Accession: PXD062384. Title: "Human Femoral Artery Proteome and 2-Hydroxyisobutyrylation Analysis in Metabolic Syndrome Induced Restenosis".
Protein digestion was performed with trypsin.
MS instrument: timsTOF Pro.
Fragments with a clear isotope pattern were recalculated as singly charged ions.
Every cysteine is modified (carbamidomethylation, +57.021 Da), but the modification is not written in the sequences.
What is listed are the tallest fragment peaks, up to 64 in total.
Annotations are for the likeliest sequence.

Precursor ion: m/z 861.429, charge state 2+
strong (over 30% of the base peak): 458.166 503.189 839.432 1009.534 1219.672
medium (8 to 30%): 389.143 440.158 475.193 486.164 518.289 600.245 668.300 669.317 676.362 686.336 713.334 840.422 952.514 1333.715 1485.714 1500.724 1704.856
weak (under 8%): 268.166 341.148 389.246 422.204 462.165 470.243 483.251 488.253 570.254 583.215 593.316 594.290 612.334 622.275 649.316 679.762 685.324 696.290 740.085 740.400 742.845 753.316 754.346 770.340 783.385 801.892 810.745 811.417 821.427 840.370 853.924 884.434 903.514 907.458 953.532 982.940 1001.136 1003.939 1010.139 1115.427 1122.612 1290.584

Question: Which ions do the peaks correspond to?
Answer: y3 = 389.246, y4 = 518.289, y6 = 676.362, y7 = 839.432, y8 = 952.514, y9 = 1009.534, y10 = 1122.612, y11 = 1219.672, y12 = 1333.715, b3 = 389.143, b4 = 503.189, b5 = 600.245, b6 = 713.334, b7 = 770.340, y7-H2O = 821.427, b4-NH3 = 486.164, b5-NH3 = 583.215, b6-NH3 = 696.290, b7-NH3 = 753.316, a4 = 475.193, PIG internal = 268.166

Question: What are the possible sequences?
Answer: (-17.03)-QYNNPIGLYSAETLR (confidence 99%)